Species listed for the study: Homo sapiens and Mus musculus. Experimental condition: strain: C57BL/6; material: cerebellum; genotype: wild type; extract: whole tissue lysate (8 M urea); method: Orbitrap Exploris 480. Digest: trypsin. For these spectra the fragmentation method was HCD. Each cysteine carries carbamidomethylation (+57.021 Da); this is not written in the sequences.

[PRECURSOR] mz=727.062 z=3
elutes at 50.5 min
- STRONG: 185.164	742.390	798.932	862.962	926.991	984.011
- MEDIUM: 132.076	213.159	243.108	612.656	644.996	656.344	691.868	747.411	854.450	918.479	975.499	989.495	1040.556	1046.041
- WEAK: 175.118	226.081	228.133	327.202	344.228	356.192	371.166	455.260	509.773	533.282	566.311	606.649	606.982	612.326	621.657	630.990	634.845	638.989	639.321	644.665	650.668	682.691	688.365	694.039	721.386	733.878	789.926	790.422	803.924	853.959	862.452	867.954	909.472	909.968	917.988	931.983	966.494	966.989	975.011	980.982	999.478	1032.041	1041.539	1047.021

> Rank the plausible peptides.
VLNQQLTNHIRDTLPNFR 99%

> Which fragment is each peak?
175.12 [y1], 185.16 [a2], 213.16 [b2], 228.13 [int LN], 243.11 [int NQ], 327.20 [b3], 356.19 [int LNQ], 371.17 [int NQQ], 455.26 [b4], 509.77 [y8 2+], 533.28 [y4], 566.31 [y9 2+], 634.85 [y10 2+], 656.34 [y16 3+], 691.87 [y11 2+], 694.04 [y17 3+], 721.39 [precursor-NH3 3+], 733.88 [y12-NH3 2+], 742.39 [y12 2+], 747.41 [y6], 789.93 [y13-H2O 2+], 790.42 [y13-NH3 2+], 798.93 [y13 2+], 853.96 [y14-H2O 2+], 854.45 [y14-NH3 2+], 862.96 [y14 2+], 917.99 [y15-H2O 2+], 918.48 [y15-NH3 2+], 926.99 [y15 2+], 975.01 [y16-H2O 2+], 975.50 [y16-NH3 2+], 984.01 [y16 2+], 1032.04 [y17-NH3 2+], 1040.56 [y17 2+]